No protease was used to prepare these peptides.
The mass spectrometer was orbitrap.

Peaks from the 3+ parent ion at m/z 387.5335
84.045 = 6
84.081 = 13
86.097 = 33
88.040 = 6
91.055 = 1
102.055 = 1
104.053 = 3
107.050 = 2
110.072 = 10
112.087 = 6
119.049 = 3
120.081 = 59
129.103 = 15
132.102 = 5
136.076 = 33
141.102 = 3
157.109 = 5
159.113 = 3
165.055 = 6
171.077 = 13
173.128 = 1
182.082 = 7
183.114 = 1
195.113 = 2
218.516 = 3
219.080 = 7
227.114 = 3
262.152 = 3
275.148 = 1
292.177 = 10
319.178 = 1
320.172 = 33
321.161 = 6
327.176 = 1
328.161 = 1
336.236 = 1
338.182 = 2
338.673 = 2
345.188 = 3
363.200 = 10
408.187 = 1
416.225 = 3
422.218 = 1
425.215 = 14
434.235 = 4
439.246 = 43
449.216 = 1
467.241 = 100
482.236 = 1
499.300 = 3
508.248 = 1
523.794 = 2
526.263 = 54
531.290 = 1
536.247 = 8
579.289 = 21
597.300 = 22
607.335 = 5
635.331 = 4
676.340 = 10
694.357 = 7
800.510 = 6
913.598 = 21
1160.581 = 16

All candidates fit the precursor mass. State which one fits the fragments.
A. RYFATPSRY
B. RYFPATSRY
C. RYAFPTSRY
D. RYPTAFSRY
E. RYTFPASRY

Answer: B, RYFPATSRY.

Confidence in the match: very high
Fragment annotation:
467.24,b3
120.08,imm(F)
526.26,y4
439.25,a3
136.08,imm(Y)
320.17,b2
597.30,y5
579.29,y5-H2O
1160.58,p
425.22,y3
292.18,a2
676.34,y6-H2O
182.08,y1
694.36,y6
112.09,imm(R-NH3)
607.34,a5
635.33,b5
416.23,int. ATSR
345.19,int. TSR
338.18,y2
338.67,y6-H2O++
508.25,y4-H2O
408.19,y3-NH3
327.18,int. TSR-H2O